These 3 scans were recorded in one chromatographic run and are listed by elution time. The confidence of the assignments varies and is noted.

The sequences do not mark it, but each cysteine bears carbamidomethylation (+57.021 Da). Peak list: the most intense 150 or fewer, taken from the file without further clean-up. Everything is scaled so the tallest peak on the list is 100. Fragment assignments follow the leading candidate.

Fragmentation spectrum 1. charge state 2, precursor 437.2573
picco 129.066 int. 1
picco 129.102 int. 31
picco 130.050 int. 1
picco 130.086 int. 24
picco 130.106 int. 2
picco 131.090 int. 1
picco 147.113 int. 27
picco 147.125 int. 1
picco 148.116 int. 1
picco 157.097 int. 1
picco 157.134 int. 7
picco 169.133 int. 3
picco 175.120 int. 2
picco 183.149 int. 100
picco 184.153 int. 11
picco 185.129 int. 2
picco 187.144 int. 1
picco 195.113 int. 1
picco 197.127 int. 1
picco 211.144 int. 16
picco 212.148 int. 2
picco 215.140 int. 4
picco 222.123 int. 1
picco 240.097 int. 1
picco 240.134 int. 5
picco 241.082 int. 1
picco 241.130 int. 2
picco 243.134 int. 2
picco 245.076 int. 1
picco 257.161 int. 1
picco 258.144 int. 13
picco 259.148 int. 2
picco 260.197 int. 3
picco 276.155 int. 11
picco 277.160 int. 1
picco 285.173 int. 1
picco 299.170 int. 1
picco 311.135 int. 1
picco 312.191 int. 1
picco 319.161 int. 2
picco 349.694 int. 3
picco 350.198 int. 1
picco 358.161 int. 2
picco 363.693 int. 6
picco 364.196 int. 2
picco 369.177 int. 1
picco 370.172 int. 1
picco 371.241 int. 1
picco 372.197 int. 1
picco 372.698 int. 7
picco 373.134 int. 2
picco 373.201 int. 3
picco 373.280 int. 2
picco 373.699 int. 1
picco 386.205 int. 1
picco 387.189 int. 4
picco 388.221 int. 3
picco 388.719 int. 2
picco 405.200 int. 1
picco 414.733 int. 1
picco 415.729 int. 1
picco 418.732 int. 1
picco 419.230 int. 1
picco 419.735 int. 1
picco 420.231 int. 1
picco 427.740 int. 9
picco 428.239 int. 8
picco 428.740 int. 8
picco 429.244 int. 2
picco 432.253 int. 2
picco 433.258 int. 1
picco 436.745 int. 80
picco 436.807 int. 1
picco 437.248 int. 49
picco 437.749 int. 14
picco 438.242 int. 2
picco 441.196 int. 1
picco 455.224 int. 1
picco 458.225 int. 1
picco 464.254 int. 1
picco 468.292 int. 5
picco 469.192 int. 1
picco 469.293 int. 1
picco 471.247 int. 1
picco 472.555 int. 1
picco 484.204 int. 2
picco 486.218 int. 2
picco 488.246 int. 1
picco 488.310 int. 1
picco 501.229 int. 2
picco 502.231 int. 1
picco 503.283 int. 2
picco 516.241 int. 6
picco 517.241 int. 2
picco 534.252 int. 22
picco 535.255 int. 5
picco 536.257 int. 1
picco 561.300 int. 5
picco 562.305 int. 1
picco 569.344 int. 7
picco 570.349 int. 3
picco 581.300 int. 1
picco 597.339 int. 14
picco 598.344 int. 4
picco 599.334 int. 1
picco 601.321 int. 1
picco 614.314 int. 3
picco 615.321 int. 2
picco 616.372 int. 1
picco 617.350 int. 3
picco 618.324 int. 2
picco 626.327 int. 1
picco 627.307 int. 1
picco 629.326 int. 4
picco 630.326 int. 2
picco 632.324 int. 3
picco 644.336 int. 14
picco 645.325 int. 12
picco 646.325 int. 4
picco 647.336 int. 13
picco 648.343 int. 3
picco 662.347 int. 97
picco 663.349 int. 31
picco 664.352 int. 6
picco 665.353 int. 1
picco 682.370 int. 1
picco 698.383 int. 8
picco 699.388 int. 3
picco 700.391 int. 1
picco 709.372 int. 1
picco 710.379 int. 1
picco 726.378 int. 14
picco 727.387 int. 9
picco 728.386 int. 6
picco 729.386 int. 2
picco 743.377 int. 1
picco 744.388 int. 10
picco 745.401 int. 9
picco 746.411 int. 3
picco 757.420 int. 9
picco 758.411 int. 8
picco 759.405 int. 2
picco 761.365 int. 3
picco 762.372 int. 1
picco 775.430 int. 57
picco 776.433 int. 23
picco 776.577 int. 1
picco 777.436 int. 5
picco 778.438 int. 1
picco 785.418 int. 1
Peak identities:
129.102,y1-H2O
130.086,y1-NH3
130.106,y1-H2O isotope
131.090,y1-NH3 isotope
147.113,y1
148.116,y1 isotope
240.134,b2-NH3
257.161,b2
260.197,y2
369.177,b3-NH3
373.280,y3
386.205,b3
484.204,b4-NH3
488.310,y4
501.229,b4
502.231,b4 isotope
599.334,y5-H2O
614.314,b5
615.321,b5 isotope
617.350,y5
710.379,b6-NH3
Suggested sequence: KQEDLLK, good, 90%
Elemental formula: C38H68N10O13 | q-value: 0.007

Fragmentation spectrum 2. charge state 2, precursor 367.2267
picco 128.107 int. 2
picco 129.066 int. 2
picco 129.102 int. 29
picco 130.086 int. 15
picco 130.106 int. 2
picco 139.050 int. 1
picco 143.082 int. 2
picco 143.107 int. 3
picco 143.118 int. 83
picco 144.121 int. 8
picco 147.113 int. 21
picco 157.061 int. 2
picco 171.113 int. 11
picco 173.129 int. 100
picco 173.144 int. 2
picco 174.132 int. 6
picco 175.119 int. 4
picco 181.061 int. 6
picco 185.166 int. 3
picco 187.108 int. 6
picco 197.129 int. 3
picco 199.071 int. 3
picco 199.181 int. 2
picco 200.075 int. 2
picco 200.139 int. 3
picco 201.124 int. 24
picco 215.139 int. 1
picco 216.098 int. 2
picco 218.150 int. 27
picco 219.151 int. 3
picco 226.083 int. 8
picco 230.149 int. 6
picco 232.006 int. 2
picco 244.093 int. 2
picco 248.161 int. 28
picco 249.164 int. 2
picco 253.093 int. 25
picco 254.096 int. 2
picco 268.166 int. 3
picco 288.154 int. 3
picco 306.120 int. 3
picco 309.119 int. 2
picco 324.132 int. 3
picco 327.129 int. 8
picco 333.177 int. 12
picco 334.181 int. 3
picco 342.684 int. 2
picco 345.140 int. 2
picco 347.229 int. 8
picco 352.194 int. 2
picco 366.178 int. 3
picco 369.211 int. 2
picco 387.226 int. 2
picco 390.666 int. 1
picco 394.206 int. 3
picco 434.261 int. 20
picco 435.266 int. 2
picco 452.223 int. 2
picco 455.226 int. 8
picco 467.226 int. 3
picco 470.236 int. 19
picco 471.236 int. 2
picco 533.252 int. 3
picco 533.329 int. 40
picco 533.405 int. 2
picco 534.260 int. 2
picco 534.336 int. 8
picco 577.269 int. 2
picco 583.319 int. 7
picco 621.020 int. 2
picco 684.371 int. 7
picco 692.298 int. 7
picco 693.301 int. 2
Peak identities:
129.102,y1-H2O
130.086,y1-NH3
130.106,y1-H2O isotope
147.113,y1
173.129,a2
174.132,a2 isotope
187.108,VS internal
201.124,b2
230.149,y2-H2O
248.161,y2
249.164,y2 isotope
288.154,SVT internal
347.229,y3
369.211,b4-H2O
387.226,b4
434.261,y4
435.266,y4 isotope
533.329,y5
534.336,y5 isotope
Suggested sequence: SLVSVTK, fair, 80%
Probable second peptide in the scan: GLENTLHDAK (3+), giving b2 171.113, y2 218.150, y3 333.177, y4 470.236, y5 583.319, y6 684.371

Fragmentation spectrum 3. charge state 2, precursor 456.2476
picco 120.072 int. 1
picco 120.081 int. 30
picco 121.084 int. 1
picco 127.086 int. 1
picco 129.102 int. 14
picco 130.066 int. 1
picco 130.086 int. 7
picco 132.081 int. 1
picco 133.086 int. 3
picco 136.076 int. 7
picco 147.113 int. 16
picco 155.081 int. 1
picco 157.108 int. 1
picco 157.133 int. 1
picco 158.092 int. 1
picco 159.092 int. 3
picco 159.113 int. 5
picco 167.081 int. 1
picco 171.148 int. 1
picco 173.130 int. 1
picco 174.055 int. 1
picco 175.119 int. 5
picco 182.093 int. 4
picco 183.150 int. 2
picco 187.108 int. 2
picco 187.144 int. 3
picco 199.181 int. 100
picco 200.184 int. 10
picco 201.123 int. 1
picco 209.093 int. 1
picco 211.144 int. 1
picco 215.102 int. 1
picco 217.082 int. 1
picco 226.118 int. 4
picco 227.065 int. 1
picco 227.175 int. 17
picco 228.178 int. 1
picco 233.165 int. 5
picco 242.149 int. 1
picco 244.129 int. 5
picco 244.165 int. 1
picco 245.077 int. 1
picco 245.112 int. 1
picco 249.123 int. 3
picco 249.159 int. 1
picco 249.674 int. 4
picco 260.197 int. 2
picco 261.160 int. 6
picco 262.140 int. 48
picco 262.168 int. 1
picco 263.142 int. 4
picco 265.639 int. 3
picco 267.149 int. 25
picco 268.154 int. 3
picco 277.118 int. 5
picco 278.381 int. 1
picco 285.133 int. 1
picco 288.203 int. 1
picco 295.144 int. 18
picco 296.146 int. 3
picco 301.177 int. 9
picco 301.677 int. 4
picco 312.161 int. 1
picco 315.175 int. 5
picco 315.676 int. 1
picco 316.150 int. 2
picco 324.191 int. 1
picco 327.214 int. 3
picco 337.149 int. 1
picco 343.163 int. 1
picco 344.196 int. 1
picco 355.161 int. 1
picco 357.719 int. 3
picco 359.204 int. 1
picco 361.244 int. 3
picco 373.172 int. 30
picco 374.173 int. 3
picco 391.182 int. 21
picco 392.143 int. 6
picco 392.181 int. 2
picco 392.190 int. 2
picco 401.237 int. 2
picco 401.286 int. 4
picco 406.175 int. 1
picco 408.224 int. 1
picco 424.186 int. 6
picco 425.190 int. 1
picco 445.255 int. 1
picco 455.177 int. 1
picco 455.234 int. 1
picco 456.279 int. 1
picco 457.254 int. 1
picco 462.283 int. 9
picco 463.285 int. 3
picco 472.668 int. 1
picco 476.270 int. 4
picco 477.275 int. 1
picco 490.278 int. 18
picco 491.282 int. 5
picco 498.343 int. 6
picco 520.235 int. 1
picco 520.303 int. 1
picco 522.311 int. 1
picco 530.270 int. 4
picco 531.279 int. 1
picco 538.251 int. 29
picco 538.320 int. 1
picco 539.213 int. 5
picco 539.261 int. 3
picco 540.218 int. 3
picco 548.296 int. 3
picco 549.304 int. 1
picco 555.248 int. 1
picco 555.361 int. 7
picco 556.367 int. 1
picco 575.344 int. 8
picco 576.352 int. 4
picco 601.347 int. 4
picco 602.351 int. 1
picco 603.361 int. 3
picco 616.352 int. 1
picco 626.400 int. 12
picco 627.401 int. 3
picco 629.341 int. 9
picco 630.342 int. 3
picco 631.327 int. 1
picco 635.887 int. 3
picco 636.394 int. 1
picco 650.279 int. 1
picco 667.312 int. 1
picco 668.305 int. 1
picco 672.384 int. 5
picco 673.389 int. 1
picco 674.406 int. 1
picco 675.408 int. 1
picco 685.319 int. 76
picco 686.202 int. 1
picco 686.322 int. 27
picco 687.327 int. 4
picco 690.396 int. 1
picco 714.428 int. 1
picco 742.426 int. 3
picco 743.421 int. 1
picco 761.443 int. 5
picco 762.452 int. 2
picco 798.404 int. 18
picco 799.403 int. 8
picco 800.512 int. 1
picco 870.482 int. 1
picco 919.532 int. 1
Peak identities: nothing assigned
Suggested sequence: none found
Seems to contain ions of: RLGYISVVDTLK (3+), giving y1 147.113, y2 260.197, b3 327.214, y3 361.244, y4 476.270, b4 490.278, y5 575.344, b5 603.361, y6 674.406, b6 690.396, y7 761.443

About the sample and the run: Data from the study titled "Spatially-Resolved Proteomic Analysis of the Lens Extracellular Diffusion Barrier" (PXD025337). Taxonomy: Bos taurus. Recorded for this sample: material: lens cortex (laser capture microdissected). Protein cleavage by trypsin. The measurements used Q Exactive Plus as the mass spectrometer and HCD for fragmentation.